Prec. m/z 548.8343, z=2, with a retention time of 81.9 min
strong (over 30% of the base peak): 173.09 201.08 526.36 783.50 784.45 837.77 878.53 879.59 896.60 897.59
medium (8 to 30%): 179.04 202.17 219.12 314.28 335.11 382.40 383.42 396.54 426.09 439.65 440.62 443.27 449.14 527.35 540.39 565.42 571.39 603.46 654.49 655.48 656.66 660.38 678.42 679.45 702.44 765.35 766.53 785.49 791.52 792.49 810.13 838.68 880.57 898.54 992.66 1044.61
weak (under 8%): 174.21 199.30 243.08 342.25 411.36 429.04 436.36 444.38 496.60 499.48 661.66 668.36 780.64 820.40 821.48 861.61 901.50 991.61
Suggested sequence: SLIEKPPILS (near certain, 99%)
Mods: none
Intensity explained: 48%
Backbone bonds with an ion: 6 of 9
Organism: Homo sapiens
Precursor neutral mass: 1095.654 Da
Peak assignments: a2 at 173.09, b2 at 201.08, y2 at 219.12, b3 at 314.28, b7^2+ or y7-H2O^2+ at 383.42, y4-H2O at 411.36, b4 at 443.27, y5 at 526.36, b5 at 571.39, y6 at 654.49, y6 M+1 at 655.48, b6 at 668.36, y7 at 783.50, b8-NH3 at 861.61, b8 at 878.53, b8 M+1 at 879.59, y8 at 896.60, y9-NH3 at 992.66

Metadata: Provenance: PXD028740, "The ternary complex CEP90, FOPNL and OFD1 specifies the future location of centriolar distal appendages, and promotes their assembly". Source organism: Homo sapiens. The sample: strain: HEK293 Flp-In T-REx; material: centrosome-nucleus complexes; extract: streptavidin pull-down (BioID). Proteins were subjected to digestion with trypsin. Instrument used: Orbitrap Fusion. Fragmentation used: CID. Fragment masses are of low resolution, good to about 0.5 m/z.